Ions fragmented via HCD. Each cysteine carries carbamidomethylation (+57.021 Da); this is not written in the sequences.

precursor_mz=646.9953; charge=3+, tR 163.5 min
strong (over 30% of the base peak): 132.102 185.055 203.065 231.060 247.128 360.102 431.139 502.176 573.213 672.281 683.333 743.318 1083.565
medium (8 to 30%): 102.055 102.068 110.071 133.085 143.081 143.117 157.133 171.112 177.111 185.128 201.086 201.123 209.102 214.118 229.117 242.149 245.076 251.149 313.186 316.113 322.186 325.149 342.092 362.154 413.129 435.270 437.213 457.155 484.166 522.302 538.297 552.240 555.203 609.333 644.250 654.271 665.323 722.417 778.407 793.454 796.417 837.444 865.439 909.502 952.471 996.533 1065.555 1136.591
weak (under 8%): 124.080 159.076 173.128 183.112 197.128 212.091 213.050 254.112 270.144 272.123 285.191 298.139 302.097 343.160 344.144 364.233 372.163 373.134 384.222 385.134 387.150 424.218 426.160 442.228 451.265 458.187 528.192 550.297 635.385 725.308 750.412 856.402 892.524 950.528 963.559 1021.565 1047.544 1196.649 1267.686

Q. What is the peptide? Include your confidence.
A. DDEAAAVALSSLIHALDDL (0.99)

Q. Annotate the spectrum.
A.
m/z 102.055: immonium E
m/z 110.071: immonium H
m/z 132.102: y1
m/z 143.081: int(AA)
m/z 143.117: int(AV-CO)
m/z 157.133: int(AL-CO)
m/z 171.112: int(AV)
m/z 173.128: int(LS-CO)
m/z 183.112: int(LS-H2O)
m/z 185.128: int(AL)
m/z 201.086: int(EA)
m/z 201.123: int(LS)
m/z 203.065: a2
m/z 209.102: int(HA)
m/z 213.050: b2-H2O
m/z 214.118: int(AAA)
m/z 229.117: y2-H2O
m/z 231.060: b2
m/z 242.149: int(AAV)
m/z 245.076: int(DE)
m/z 247.128: y2
m/z 251.149: int(IH)
m/z 254.112: int(EAA-H2O)
m/z 272.123: int(EAA)
m/z 313.186: int(AAAV)
m/z 316.113: int(DEA)
m/z 322.186: int(IHA)
m/z 342.092: b3-H2O
m/z 343.160: int(EAAA)
m/z 344.144: y3-H2O
m/z 360.102: b3
m/z 362.154: y3
m/z 364.233: int(LIH)
m/z 387.150: int(DEAA)
m/z 413.129: b4-H2O
m/z 431.139: b4
m/z 435.270: int(LIHA)
m/z 437.213: int(HALD)
m/z 451.265: int(SLIH)
m/z 484.166: b5-H2O
m/z 502.176: b5
m/z 555.203: b6-H2O
m/z 573.213: b6
m/z 654.271: b7-H2O
m/z 665.323: y6-H2O
m/z 672.281: b7
m/z 683.333: y6
m/z 725.308: b8-H2O
m/z 743.318: b8
m/z 778.407: y7-H2O
m/z 796.417: y7
m/z 856.402: b9
m/z 909.502: y8
m/z 996.533: y9
m/z 1065.555: y10-H2O
m/z 1083.565: y10
m/z 1196.649: y11
m/z 1267.686: y12

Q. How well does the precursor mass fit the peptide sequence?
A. Calculation gives m/z 646.9933, hence an error of +3.0 ppm.

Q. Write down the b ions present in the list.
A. b2, b3, b4, b5, b6, b7, b8 and b9.